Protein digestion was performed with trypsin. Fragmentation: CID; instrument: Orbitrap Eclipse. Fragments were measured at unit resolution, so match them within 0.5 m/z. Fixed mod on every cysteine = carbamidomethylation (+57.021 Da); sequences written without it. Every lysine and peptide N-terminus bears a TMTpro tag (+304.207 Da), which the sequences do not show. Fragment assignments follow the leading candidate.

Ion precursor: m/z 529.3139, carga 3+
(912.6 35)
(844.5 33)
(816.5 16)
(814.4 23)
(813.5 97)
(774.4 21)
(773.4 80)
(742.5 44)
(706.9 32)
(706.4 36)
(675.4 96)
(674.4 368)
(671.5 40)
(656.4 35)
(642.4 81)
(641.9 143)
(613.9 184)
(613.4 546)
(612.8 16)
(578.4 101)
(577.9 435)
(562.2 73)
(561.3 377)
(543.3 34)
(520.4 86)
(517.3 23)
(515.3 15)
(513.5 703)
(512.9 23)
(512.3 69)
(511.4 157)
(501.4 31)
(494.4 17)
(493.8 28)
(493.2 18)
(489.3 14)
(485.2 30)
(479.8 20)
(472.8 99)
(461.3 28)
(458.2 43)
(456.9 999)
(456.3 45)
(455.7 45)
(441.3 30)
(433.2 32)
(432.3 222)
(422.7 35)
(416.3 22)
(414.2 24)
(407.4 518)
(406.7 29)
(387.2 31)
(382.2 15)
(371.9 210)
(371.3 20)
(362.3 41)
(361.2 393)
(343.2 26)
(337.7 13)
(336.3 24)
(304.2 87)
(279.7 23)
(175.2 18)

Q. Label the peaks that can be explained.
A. [(304.2, "y2"), (361.2, "y3"), (432.3, "y4"), (561.3, "y5"), (674.4, "y6"), (773.4, "y7"), (387.2, "y7++"), (844.5, "y8"), (422.7, "y8++"), (458.2, "y9++"), (461.3, "b2"), (671.5, "b4"), (742.5, "b5"), (371.9, "b5++"), (813.5, "b6"), (407.4, "b6++"), (912.6, "b7"), (456.9, "b7++"), (513.5, "b8++"), (577.9, "b9++"), (641.9, "b11++"), (706.4, "b12++"), (343.2, "y3-H2O"), (543.3, "y5-H2O"), (656.4, "y6-H2O"), (562.2, "y5 isotope"), (675.4, "y6 isotope"), (774.4, "y7 isotope"), (814.4, "b6 isotope")]

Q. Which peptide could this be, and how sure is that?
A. GVPLAAVLEAGER
Match probability: 99%
Runners-up: nothing close

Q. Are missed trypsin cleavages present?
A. There are none.

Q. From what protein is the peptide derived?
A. Putative MerR-family transcriptional regulator (KY5_3373, A0A291Q9K7), residues 142 to 154.

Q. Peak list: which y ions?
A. y2, y3, y4, y5, y6, y7, y8 and y9.